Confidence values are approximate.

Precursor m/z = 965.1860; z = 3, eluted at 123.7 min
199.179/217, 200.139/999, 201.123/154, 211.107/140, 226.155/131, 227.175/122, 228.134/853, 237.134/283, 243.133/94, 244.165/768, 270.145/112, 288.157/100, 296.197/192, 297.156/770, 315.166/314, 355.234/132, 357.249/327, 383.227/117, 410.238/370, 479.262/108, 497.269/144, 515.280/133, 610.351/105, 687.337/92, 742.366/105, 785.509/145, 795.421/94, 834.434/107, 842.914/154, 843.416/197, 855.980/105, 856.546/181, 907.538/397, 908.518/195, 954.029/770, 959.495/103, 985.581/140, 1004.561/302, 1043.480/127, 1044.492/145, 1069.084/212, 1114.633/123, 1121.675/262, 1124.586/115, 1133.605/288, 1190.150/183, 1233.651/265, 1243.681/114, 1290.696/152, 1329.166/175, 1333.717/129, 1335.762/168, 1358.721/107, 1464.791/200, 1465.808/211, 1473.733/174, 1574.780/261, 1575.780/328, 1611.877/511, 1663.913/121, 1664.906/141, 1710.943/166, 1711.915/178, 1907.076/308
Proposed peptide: NLSLSLEETPVVFEDVTIHQATILPK
Probability correct: 0.99
Runners-up: nothing close
PTMs: none
Theoretical neutral mass: 2892.5484 Da
Intensity explained: 68%
Observed mass: 2892.536 Da
Matched peaks:
| m/z | ion |
|---|---|
| 200.139 | a2 |
| 201.123 | int LS |
| 211.107 | b2-NH3 |
| 226.155 | y2-H2O |
| 228.134 | b2 |
| 243.133 | int LE |
| 244.165 | y2 |
| 270.145 | int SLS-H2O |
| 288.157 | int SLS |
| 296.197 | int PVV |
| 297.156 | b3-H2O |
| 315.166 | b3 |
| 357.249 | y3 |
| 410.238 | b4-H2O |
| 497.269 | b5-H2O |
| 515.280 | b5 |
| 610.351 | b6-H2O |
| 687.337 | int PVVFED |
| 855.980 | y15 2+ |
| 907.538 | y8 |
| 954.029 | y17 2+ |
| 1004.561 | y18 2+ |
| 1069.084 | y19 2+ |
| 1121.675 | y10 |
| 1124.586 | y20-H2O 2+ |
| 1133.605 | y20 2+ |
| 1190.150 | y21 2+ |
| 1233.651 | y22 2+ |
| 1333.717 | y24 2+ |
| 1335.762 | y12 |
| 1464.791 | y13 |
| 1611.877 | y14 |
| 1710.943 | y15 |
| 1907.076 | y17 |
Further peaks fit a co-eluting peptide: LLQTDDEEEAGLLELLK/2 at m/z 965.00, with b2 227.175, b3 355.234, y7 785.509, y8 856.546, y10 1114.633, y11 1243.681, y13 1473.733, y14 1574.780

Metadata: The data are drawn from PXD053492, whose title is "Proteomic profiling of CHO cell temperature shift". Organism: Cricetulus griseus. Digestion: trypsin. Instrument used: Orbitrap Eclipse. Fragmentation used: HCD.